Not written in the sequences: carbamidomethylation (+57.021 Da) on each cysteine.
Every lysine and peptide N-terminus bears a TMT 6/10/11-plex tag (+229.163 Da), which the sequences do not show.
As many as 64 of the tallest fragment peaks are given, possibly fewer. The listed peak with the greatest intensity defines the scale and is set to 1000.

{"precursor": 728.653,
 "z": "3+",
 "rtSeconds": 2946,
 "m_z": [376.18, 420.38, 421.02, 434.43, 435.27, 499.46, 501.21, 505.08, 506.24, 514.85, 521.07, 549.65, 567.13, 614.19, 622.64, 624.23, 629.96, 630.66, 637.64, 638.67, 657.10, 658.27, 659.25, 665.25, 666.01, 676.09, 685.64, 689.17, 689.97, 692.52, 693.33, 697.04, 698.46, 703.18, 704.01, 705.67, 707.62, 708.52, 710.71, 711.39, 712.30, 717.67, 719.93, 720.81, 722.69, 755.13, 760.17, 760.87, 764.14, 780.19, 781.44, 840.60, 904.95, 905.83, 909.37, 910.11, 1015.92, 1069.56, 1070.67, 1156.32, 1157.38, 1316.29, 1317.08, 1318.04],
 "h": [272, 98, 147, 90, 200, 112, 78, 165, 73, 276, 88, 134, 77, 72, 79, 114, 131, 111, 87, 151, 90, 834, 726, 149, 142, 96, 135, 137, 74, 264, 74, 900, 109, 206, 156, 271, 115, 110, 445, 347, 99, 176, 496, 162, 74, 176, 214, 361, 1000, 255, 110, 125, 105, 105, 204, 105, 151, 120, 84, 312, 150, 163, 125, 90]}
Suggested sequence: MCHPLCSCEDCEK, almost certain
Chemical formula: C81[13C]8H144N22[15N]2O29S5 | Share of listed intensity explained: 38% | Bond coverage: 10 of 12 | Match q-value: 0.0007 | Species: Mus musculus | Order taken from the database: M1-C2, S7-C8
Peak assignments: 376.18 y1, 505.08 y2, 506.24 y2 M+1, 514.85 b6^2, 521.07 b2, 658.27 b3, 665.25 y3, 703.18 b9^2, 722.69 p-18^3, 755.13 b4, 760.17 b10^2, 764.14 y10^2, 780.19 y4, 840.60 b11^2, 904.95 b12^2, 909.37 y5, 1156.32 y7, 1157.38 y7 M+1, 1316.29 y8

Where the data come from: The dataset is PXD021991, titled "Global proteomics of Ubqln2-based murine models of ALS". The study covers Homo sapiens and Mus musculus. Experimental condition: material: hippocampus; tmt channels: Ubqln2 knockout and wild type littermates mixed; method: TMT10-plex SPS-MS3, Orbitrap Fusion; fraction: 3. The protease here was trypsin. Precursors were fragmented using CID. Fragment tolerance: 0.5 m/z.